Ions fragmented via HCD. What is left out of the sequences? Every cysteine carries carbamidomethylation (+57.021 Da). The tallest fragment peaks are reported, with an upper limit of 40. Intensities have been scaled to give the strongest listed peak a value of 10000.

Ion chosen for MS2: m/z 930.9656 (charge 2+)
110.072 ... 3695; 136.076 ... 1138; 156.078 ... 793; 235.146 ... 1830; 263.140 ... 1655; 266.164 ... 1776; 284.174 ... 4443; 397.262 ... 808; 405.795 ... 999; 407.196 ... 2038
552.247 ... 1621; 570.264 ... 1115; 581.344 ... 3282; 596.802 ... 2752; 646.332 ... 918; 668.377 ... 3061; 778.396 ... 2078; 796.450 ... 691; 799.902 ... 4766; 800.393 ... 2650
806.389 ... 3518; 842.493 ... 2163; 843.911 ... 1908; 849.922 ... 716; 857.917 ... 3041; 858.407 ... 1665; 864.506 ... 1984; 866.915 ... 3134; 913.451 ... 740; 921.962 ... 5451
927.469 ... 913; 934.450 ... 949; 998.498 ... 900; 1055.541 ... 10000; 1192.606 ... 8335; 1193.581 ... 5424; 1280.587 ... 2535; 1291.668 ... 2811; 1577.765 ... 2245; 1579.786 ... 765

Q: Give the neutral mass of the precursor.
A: 1859.917 Da, which is the difference m/z − 1.00728 multiplied by 2.

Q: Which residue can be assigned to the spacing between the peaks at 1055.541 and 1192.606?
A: Delta = 137.065; match: histidine (H) (residue mass 137.059).

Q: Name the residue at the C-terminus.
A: K, lysine.

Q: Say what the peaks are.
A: 1055.541 is y10 | 1192.606 is y11 | 921.962 is precursor-18^2 | 799.902 is y15^2 | 284.174 is y2 | 110.072 is imm H | 806.389 is b7 | 581.344 is y5 | 668.377 is y6 | 857.917 is b16^2 | 1291.668 is y12 | 596.802 is y11^2 | 1280.587 is b12 | 1577.765 is b15 | 778.396 is a7 | 407.196 is b4 | 235.146 is a2 | 266.164 is y2-18 | 263.140 is b2 | 552.247 is b5-18 | 136.076 is imm Y | 570.264 is b5 | 934.450 is b9 | 646.332 is y12^2 | 927.469 is y8 | 998.498 is y9 | 397.262 is y3 | 796.450 is y7

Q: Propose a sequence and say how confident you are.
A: YVGSYVHGAMQSPSLHK (near certain, 99%)

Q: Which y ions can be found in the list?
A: y2, y3, y5, y6, y7, y8, y9, y10, y11, y12 and y15.

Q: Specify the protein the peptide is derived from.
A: Elongation factor Ts, mitochondrial (TSFM, P43897), residues 212 to 228.

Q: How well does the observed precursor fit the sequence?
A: Calc. m/z 930.9567, error +9.6 ppm.